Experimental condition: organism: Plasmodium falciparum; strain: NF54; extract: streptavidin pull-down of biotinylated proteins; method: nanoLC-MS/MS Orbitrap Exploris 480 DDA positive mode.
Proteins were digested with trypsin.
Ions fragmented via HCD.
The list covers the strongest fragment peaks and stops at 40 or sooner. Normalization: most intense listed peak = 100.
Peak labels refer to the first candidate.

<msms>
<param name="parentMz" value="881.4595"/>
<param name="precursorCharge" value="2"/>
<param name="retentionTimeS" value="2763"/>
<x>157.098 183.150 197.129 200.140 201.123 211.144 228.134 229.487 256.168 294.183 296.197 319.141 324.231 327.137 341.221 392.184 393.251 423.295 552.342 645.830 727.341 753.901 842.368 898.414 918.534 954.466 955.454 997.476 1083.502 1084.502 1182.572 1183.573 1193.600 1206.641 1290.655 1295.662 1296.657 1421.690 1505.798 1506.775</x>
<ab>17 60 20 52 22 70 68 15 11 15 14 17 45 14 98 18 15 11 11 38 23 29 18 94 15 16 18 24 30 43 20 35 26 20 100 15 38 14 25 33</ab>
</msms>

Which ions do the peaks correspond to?
294.183 is y2 +FK, 898.414 is y7, 997.476 is y8 +V, 1193.600 is y10 +PV, 1290.655 is y11 +P, 645.830 is y11++, 1421.690 is y12 +M, 228.134 is b2 +NL, 341.221 is b3 +I, 200.140 is a2, 197.129 is int. PV, 296.197 is int. PVV, 393.251 is int. PPVV

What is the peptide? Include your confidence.
NLIMPPVVPFNDMFK (firm)